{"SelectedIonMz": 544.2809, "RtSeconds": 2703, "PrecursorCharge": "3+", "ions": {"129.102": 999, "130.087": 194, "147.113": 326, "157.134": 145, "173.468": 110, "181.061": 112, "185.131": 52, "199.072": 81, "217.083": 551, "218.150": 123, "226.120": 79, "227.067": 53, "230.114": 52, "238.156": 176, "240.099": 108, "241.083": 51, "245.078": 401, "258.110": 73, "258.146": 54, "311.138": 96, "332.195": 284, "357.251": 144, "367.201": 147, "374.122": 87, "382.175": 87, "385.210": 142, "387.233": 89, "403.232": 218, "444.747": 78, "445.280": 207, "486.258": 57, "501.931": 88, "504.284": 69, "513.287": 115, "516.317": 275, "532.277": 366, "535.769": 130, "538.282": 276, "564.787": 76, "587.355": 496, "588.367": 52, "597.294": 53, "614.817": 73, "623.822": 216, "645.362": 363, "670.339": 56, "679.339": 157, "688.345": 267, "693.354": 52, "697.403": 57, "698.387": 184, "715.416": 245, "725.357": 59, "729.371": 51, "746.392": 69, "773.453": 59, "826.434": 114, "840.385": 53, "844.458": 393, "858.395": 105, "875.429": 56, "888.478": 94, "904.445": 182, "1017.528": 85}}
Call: (fo)-VKETQEDKLEGGAAK - highly likely, 85%
Mods: formylation on the N-terminus
Molecular formula: C68H115N19O27
Precursor error: -0.1 ppm
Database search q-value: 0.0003
Protein's organism: Homo sapiens
Neutral mass: 1629.821 Da
Residues whose order the peaks leave open: G11-A13
Assigned peaks: 147.113 y(1), 218.150 y(2), 403.232 y(5), 532.277 y(6), 645.362 y(7), 773.453 y(8), 387.233 y(8)++, 888.478 y(9), 444.747 y(9)++, 1017.528 y(10), 623.822 y(12)++, 688.345 y(13)++, 501.931 y(14)+++, 385.210 b(3), 486.258 b(4), 858.395 b(7), 614.817 b(10)++, 129.102 y(1)-H2O, 130.087 y(1)-NH3, 564.787 y(11)-NH3++, 679.339 y(13)-H2O++, 238.156 b(2)-H2O, 367.201 b(3)-H2O, 597.294 b(5)-NH3, 725.357 b(6)-H2O, 840.385 b(7)-H2O, 538.282 prec-H2O+++

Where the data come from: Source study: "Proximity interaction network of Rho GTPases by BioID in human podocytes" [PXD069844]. Sample: Homo sapiens. The sample: material: immortalized podocytes, streptavidin pulldown; treatment: BioID bait Rac1; genotype: wild type. Protease used: trypsin. For these measurements the instrument was Orbitrap Fusion.